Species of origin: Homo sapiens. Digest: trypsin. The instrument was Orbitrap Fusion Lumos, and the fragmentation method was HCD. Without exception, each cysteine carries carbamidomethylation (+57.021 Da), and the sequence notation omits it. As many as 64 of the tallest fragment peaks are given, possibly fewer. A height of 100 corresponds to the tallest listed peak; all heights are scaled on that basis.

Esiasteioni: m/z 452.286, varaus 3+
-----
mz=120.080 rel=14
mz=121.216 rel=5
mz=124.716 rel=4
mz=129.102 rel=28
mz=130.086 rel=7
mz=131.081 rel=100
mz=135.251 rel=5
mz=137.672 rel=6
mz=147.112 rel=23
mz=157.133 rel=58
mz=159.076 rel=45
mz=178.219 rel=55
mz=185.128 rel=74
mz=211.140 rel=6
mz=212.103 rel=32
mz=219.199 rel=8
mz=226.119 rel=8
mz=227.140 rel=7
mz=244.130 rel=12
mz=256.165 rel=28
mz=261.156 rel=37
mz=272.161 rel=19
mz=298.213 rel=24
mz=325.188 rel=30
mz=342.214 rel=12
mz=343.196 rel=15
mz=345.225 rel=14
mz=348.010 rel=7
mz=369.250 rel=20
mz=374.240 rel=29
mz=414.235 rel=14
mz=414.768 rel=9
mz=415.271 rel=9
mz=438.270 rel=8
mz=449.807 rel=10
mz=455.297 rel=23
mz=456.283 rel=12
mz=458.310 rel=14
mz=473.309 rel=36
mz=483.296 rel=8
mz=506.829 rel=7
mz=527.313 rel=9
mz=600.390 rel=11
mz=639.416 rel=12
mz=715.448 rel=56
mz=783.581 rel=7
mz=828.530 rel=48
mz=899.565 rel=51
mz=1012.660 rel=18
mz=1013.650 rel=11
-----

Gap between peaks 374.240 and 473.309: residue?
The step is 99.069; valine (V) has residue mass 99.068 and matches it.

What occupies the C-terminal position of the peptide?
K = lysine.

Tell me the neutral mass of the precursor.
1353.836 Da, which is the difference m/z − 1.00728 multiplied by 3.

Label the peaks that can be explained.
147.112 [y1 +K], 261.156 [y2 +N], 131.081 [y2++], 374.240 [y3 +L], 473.309 [y4 +V], 715.448 [y5 +K[GG]], 828.530 [y6 +I], 414.768 [y6++], 899.565 [y7 +A], 1012.660 [y8 +L], 506.829 [y8++], 159.076 [b2 +SA], 272.161 [b3 +L], 343.196 [b4 +A], 456.283 [b5 +L], 527.313 [b6 +A], 129.102 [y1-H2O], 130.086 [y1-NH3], 244.130 [y2-NH3], 455.297 [y4-H2O], 325.188 [b4-H2O], 438.270 [b5-H2O], 157.133 [internal-AL-CO], 185.128 [internal-AL], 256.165 [internal-ALA], 298.213 [internal-LAL], 342.214 [internal-K[GG]V], 369.250 [internal-ALAL], 415.271 [y6++ isotope]

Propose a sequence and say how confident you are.
SALALAIK[GG]VLNK
ID confidence: 0.99

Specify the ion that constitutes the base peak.
mz=131.081; ion=y2++; description=the last 2 residues (NK), charge 2+

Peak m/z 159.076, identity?
m/z: 159.076 | Ion: b2 | Description: the first 2 residues (SA), charge 1+

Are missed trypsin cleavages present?
Zero missed sites.